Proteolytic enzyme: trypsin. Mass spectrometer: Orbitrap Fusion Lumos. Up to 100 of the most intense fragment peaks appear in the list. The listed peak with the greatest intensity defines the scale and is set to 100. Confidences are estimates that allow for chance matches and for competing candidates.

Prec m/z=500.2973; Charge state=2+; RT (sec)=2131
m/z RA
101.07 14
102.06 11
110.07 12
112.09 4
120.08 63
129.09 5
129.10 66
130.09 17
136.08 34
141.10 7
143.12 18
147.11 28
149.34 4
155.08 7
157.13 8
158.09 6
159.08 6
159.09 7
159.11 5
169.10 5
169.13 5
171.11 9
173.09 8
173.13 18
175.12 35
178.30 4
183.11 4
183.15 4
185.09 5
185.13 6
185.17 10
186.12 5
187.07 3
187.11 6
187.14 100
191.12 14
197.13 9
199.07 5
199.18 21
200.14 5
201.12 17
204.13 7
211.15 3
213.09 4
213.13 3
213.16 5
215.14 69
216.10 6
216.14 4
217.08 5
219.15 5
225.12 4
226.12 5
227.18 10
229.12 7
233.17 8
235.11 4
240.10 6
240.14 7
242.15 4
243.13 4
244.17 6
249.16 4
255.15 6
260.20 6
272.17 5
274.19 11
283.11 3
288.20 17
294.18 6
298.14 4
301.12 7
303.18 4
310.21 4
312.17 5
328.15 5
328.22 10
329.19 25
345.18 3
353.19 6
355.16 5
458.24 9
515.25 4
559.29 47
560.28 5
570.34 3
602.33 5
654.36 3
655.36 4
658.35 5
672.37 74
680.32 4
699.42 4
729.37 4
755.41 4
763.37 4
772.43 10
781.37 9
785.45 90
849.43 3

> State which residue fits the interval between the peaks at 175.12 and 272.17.
A residue mass of 97.05, that of proline (P), matches the observed gap of 97.05.

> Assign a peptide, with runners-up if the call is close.
TLILTEGPR
Confidence: 0.99

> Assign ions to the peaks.
102.06 -> immonium E, 112.09 -> immonium R-17, 155.08 -> internal GP, 158.09 -> y1-17, 159.08 -> internal EG-28, 175.12 -> y1, 187.07 -> internal EG, 187.14 -> a2, 197.13 -> b2-18, 199.18 -> internal LI-28, 215.14 -> b2, 227.18 -> internal LI, 255.15 -> y2-17, 272.17 -> y2, 310.21 -> b3-18, 312.17 -> y3-17, 328.22 -> b3, 329.19 -> y3, 458.24 -> y4, 559.29 -> y5, 654.36 -> y6-18, 672.37 -> y6, 785.45 -> y7

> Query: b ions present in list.
b2 and b3.

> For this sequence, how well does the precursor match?
That is an error of +4.0 ppm, since the calculated m/z is 500.2953.

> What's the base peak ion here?
The ion a2 accounts for m/z 187.14: the first 2 residues (TL), charge 1+, minus CO.

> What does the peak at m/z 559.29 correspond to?
m/z 559.29 is assigned as y5, that is, the last 5 residues (TEGPR), charge 1+.